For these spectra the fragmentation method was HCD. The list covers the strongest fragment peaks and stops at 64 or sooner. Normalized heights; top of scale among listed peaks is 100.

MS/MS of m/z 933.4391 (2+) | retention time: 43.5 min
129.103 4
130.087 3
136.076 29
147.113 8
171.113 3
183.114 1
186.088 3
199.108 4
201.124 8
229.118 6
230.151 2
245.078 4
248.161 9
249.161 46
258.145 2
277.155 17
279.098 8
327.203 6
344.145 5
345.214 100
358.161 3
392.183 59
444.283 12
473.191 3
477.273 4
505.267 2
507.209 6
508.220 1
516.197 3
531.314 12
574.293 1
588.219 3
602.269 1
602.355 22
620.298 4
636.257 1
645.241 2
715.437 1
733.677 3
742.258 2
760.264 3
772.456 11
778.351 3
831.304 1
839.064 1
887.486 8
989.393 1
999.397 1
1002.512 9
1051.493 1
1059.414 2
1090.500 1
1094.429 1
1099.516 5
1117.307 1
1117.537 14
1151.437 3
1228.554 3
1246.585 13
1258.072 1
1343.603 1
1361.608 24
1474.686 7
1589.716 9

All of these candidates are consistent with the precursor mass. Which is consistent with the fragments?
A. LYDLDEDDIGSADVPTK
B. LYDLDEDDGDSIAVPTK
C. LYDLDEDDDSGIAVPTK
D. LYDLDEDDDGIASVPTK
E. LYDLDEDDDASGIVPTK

Candidate D. Matched ions (b and y): 15 for A, 17 for B, 17 for C, 21 for D and 17 for E.

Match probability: 99%
Interpreted peaks:
y1 147.113
y2 248.161
y3 345.214
y4 444.283
y5 531.314
y6 602.355
y7 715.437
y8 772.456
y9 887.486
y10 1002.512
y11 1117.537
y12 1246.585
y13 1361.608
y14 1474.686
y15 1589.716
b2 277.155
b3 392.183
b4 505.267
b5 620.298
b9 1094.429
b10 1151.437
y1-H2O 129.103
y1-NH3 130.087
y2-H2O 230.151
y3-H2O 327.203
y13-H2O 1343.603
a2 249.161
a4 477.273
internal GI 171.113
internal PT 199.108
internal DL-CO 201.124
internal DL 229.118
internal DE 245.078
internal ASV 258.145
internal YD 279.098
internal DLD 344.145
internal LDE 358.161
internal DLDE 473.191
internal YDLD 507.209
Imm-Y 136.076